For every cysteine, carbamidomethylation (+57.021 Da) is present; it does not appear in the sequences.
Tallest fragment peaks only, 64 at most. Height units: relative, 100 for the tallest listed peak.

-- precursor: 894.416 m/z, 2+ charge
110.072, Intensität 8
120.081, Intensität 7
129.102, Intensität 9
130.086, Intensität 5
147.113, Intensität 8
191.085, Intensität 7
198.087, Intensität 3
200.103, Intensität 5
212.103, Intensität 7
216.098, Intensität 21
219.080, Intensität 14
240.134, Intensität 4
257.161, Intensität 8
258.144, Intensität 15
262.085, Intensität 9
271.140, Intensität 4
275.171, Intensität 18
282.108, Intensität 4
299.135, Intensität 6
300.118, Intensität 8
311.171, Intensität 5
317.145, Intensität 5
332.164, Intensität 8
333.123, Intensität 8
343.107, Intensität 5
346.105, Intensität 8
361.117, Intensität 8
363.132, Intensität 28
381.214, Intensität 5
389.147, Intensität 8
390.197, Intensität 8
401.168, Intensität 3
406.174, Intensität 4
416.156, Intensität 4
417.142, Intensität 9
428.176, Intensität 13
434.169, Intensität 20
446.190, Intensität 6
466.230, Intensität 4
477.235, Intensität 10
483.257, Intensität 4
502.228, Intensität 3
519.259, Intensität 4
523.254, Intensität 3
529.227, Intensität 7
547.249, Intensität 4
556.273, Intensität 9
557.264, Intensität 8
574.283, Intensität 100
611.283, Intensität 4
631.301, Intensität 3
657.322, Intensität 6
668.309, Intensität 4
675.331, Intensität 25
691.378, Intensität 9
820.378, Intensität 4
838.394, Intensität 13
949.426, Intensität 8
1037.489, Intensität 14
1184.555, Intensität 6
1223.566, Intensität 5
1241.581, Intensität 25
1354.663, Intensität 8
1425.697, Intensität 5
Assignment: TNM[Oxidation]ALGFAQYTPSDQK
Posterior probability: 99%
Chemical formula: C77H118N20O27S; Backbone bonds with an ion: 13 of 15; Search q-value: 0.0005; Neutral mass: 1786.817 Da; Order taken from the database: T1-N2, A8-Q9
Marked peaks: 120.08: immonium F; 129.10: y1-H2O; 130.09: y1-NH3; 147.11: y1; 191.09: internal M[Oxidation]A-CO; 198.09: b2-H2O; 200.10: internal AQ; 216.10: b2; 219.08: internal M[Oxidation]A; 257.16: y2-H2O; 258.14: y2-NH3; 262.09: internal NM[Oxidation]; 275.17: y2; 282.11: internal PSD-H2O; 299.14: b3-CH4SO; 300.12: internal PSD; 332.16: internal M[Oxidation]AL; 333.12: internal NM[Oxidation]A; 346.11: b3-NH3; 363.13: b3; 390.20: y3; 401.17: internal TPSD; 406.17: a4; 416.16: b4-H2O; 417.14: b4-NH3; 428.18: internal PSDQ; 434.17: b4; 477.24: y4; 483.26: b5-CH4SO; 519.26: a5; 547.25: b5; 556.27: y5-H2O; 574.28: y5; 657.32: y6-H2O; 675.33: y6; 820.38: y7-H2O; 838.39: y7; 949.43: y8-NH3; 1037.49: y9; 1184.56: y10; 1223.57: y11-H2O; 1241.58: y11; 1354.66: y12; 1425.70: y13

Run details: Organisms in this study: Spodoptera frugiperda and Trichoplusia ni. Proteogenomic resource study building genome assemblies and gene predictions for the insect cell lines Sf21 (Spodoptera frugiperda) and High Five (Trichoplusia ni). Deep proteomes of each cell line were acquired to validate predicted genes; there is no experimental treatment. Experimental condition: strain: Sf21; material: cells; extract: tryptic peptides, high pH reversed-phase prefractionated; method: MaxQuant Andromeda peak list, HCD FTMS. Protein cleavage by trypsin. Fragment peaks have been charge-reduced to 1+ wherever their charge could be determined.